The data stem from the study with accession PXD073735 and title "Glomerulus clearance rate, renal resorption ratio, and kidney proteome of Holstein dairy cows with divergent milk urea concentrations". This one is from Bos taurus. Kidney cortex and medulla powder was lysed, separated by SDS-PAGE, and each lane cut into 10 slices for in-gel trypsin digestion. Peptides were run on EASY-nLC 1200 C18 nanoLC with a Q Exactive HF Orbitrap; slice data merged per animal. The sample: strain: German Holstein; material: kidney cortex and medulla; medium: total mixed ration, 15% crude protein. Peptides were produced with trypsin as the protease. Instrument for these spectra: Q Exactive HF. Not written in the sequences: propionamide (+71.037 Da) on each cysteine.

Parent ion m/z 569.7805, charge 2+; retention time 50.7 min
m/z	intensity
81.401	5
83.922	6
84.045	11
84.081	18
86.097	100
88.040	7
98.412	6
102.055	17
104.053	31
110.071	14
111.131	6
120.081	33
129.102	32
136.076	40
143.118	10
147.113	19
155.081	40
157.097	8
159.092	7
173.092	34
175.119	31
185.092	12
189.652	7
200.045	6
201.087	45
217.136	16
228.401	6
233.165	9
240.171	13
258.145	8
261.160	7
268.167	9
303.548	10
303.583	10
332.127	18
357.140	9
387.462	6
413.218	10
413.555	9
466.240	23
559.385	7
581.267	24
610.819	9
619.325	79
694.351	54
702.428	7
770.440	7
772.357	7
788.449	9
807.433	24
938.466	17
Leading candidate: AEMLLDQYR [almost certain]
Modifications: none
Calculated monoisotopic mass: 1137.5488 Da
Precursor error: -2.1 ppm
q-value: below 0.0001
Source protein: Alpha-mannosidase (MAN2A1, F1N7T2)
Residues: 401-409
Order not fixed by the main ion series: A1-E2, Q7-Y8
Fragment annotation:
- imm E-H2O, 84.05
- imm L/I, 86.10
- imm D, 88.04
- imm E, 102.06
- imm M, 104.05
- imm Y, 136.08
- a2, 173.09
- y1, 175.12
- b2, 201.09
- b3, 332.13
- y3, 466.24
- y4, 581.27
- y5, 694.35
- y6, 807.43